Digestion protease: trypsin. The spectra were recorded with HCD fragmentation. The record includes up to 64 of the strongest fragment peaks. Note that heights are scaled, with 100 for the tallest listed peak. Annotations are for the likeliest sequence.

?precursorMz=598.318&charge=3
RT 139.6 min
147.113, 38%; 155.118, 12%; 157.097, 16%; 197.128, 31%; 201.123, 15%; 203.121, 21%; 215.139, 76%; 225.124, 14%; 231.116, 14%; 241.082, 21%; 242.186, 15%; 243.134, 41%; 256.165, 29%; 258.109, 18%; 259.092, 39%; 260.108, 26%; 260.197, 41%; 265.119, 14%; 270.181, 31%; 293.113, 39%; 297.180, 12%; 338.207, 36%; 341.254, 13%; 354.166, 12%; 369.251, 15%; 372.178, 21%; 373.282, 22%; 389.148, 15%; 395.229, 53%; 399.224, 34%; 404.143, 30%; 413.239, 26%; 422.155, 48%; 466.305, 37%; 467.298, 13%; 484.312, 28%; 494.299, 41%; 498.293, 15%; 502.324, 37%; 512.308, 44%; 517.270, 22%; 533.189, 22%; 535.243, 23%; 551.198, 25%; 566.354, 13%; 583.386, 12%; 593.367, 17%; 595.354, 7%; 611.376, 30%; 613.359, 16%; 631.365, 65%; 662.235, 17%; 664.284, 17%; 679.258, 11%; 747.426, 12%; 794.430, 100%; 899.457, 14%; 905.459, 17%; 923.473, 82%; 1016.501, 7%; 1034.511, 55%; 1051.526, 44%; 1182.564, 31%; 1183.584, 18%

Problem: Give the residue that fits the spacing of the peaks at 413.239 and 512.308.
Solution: The gap equals 99.069 and corresponds to valine (V), which has a residue mass of 99.068.

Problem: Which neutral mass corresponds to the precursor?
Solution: Taking the proton mass 1.00728 off the m/z and then multiplying by 3 gives 1791.932 Da.

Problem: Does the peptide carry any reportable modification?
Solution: Nope.

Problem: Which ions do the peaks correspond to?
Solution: y1 147.11, y2 260.20, y3 373.28, y4 502.32, y5 631.37, y6 794.43, y7 923.47, y8 1051.53, y9 1182.56, b2 243.13, b4 413.24, b5 512.31, b6 611.38, y2-H2O 242.19, y4-H2O 484.31, y5-H2O 613.36, y7-H2O 905.46, y8-NH3 1034.51, b2-H2O 225.12, b3-H2O 338.21, b4-H2O 395.23, b5-H2O 494.30, b6-H2O 593.37, a2 215.14, internal GV 157.10, internal VM-CO 203.12, internal VM 231.12, internal EE-H2O 241.08, internal GVV 256.17, internal QE 258.11, internal EE 259.09, internal MQ 260.11, internal EY-CO 265.12, internal LGV 270.18, internal EY 293.11, internal EEI-H2O 354.17, internal LGVV 369.25, internal EEI 372.18, internal MQE 389.15, internal EYE-H2O 404.14, internal EYE 422.16, internal YEEI 535.24, internal EYEE 551.20

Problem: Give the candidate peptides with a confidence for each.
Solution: {"ELLGVVMQEYEEIIK": 0.99}

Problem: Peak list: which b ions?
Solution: b2, b4, b5 and b6.

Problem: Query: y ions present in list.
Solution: y1, y2, y3, y4, y5, y6, y7, y8 and y9.

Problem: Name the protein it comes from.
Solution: AAA family ATPase (AZI86_07710, A0A150WRA7, Bdellovibrio bacteriovorus), residues 513 to 527; it is shared, with other genes numbering 1.

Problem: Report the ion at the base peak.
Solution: m/z 794.430 is identified as y6, representing the last 6 residues (YEEIIK), charge 1+.